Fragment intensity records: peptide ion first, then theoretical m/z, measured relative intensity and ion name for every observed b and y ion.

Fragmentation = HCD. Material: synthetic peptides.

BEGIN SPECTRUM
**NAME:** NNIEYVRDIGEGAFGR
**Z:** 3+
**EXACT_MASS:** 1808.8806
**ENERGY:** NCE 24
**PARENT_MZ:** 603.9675
• 229.093(39) <b2+>
• 232.140(1) <y2+>
• 342.177(17) <b3+>
• 379.209(4) <y3+>
• 450.246(2) <y4+>
• 471.220(3) <b4+>
• 502.743(3) <b8++>
• 507.267(12) <y5+>
• 539.275(9) <y10++>
• 588.810(16) <y11++>
• 636.310(4) <y6+>
• 670.341(40) <y12++>
• 693.331(19) <y7+>
• 716.347(1) <b13++>
• 734.863(100) <y13++>
• 791.405(54) <y14++>
• 806.416(1) <y8+>
• 848.426(4) <y15++>
• 1004.480(2) <b8+>
END SPECTRUM

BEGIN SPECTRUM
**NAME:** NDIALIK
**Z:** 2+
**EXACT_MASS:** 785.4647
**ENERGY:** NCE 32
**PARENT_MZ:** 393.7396
• 147.113(68) <y1+>
• 230.077(35) <b2+>
• 260.197(79) <y2+>
• 279.205(2) <y5++>
• 343.161(10) <b3+>
• 373.281(36) <y3+>
• 414.198(4) <b4+>
• 444.318(100) <y4+>
• 557.402(22) <y5+>
• 672.429(13) <y6+>
END SPECTRUM

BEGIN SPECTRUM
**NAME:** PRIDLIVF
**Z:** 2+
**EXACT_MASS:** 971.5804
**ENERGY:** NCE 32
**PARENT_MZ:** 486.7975
• 166.086(43) <y1+>
• 265.155(18) <y2+>
• 354.724(1) <b6++>
• 367.245(1) <b3+>
• 482.272(25) <b4+>
• 595.356(65) <b5+>
• 708.440(100) <b6+>
• 807.509(29) <b7+>
END SPECTRUM

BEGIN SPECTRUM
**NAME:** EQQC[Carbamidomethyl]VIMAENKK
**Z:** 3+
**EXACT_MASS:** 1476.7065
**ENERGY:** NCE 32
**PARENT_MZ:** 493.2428
• 147.113(11) <y1+>
• 258.108(6) <b2+>
• 275.208(9) <y2+>
• 295.169(8) <y5++>
• 360.689(22) <y6++>
• 386.167(5) <b3+>
• 389.251(19) <y3+>
• 417.231(18) <y7++>
• 466.765(9) <y8++>
• 518.293(19) <y4+>
• 546.198(14) <b4+>
• 546.781(20) <y9++>
• 589.330(74) <y5+>
• 610.810(8) <y10++>
• 645.266(13) <b5+>
• 720.371(100) <y6+>
• 758.350(3) <b6+>
• 833.455(37) <y7+>
• 932.523(7) <y8+>
• 1092.554(2) <y9+>
END SPECTRUM

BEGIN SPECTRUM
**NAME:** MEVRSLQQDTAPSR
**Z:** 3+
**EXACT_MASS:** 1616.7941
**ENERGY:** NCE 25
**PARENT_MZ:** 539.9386
• 175.119(3) <y1+>
• 180.106(9) <y3++>
• 215.624(2) <y4++>
• 261.090(52) <b2+>
• 262.151(2) <y2+>
• 266.148(3) <y5++>
• 302.150(1) <b5++>
• 323.661(1) <y6++>
• 358.692(6) <b6++>
• 359.204(77) <y3+>
• 360.159(4) <b3+>
• 387.691(11) <y7++>
• 422.721(31) <b7++>
• 430.241(48) <y4+>
• 451.720(4) <y8++>
• 486.750(18) <b8++>
• 516.260(8) <b4+>
• 531.289(78) <y5+>
• 544.264(26) <b9++>
• 594.788(21) <b10++>
• 603.292(4) <b5+>
• 629.829(19) <y11++>
• 646.315(77) <y6+>
• 679.363(100) <y12++>
• 716.376(40) <b6+>
• 743.884(73) <y13++>
• 774.374(54) <y7+>
• 844.435(52) <b7+>
• 902.433(4) <y8+>
• 972.493(5) <b8+>
• 1087.520(5) <b9+>
• 1259.605(2) <b11+>
END SPECTRUM

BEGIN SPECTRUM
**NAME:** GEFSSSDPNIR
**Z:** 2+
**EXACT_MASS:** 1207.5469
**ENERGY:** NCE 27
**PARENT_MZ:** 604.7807
• 175.119(6) <y1+>
• 187.071(41) <b2+>
• 288.203(2) <y2+>
• 334.140(21) <b3+>
• 394.698(3) <y7++>
• 402.246(2) <y3+>
• 421.172(12) <b4+>
• 438.215(2) <y8++>
• 499.299(100) <y4+>
• 508.204(3) <b5+>
• 511.749(21) <y9++>
• 614.326(22) <y5+>
• 701.358(44) <y6+>
• 710.263(3) <b7+>
• 788.390(74) <y7+>
• 875.422(85) <y8+>
• 1022.490(23) <y9+>
END SPECTRUM